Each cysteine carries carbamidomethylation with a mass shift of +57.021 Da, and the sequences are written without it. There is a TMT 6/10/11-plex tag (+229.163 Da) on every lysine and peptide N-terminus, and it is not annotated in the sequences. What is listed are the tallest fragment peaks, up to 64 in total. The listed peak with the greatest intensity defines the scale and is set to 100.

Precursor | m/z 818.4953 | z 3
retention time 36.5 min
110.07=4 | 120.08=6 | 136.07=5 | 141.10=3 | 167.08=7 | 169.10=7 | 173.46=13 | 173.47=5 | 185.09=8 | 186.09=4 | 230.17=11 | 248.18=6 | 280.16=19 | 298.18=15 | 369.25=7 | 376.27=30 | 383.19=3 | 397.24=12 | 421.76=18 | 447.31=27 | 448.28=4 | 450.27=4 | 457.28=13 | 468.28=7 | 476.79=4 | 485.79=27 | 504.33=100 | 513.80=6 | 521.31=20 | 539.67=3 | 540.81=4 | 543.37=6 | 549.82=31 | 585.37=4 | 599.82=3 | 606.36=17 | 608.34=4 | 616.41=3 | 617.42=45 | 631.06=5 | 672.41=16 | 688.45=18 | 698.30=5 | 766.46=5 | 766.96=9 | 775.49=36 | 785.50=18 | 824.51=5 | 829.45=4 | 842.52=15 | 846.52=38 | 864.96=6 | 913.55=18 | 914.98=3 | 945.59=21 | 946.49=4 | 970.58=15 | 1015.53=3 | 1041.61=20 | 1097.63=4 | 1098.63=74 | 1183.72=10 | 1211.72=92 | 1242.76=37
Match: TVLELGAGAGLPSLVASALGAK
Confidence: confident, 99%
Chemical formula: C105[13C]8H195N25[15N]2O32; Calculated mass: 2452.4671 Da; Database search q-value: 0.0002; Measured neutral mass: 2452.464 Da; Residues whose order the peaks leave open: T1-L3, P12-L14
Explained peaks: 504.33 (y3), 1211.72 (b11), 1098.63 (b10), 617.42 (y4), 846.52 (y7), 1242.76 (y11), 775.49 (y6), 376.27 (y1), 447.31 (y2), 945.59 (y8), 1041.61 (b9), 280.16 (int(LPS-H2O)), 913.55 (b7), 688.45 (y5), 785.50 (b5), 672.41 (b4), 842.52 (b6), 298.18 (int(LPS)), 970.58 (b8), 397.24 (int(PSLV)), 230.17 (whole tag), 1183.72 (a11), 185.09 (int(PS)), 468.28 (int(PSLVA)), 167.08 (int(PS-H2O)), 543.37 (b3), 824.51 (b6-H2O), 186.09 (int(GAG))

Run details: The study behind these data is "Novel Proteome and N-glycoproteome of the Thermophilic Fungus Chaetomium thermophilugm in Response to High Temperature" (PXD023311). Sample species: Thermochaetoides thermophila. Sample details: strain: CGMCC 3.17990; material: mycelium; medium: CCM medium; time: 3 days growth; temperature: 30, 50 and 55 °C mixed in one TMT set; fraction: 15. The proteins had been digested by trypsin. Fragment spectra were generated by HCD and measured on Q Exactive Plus.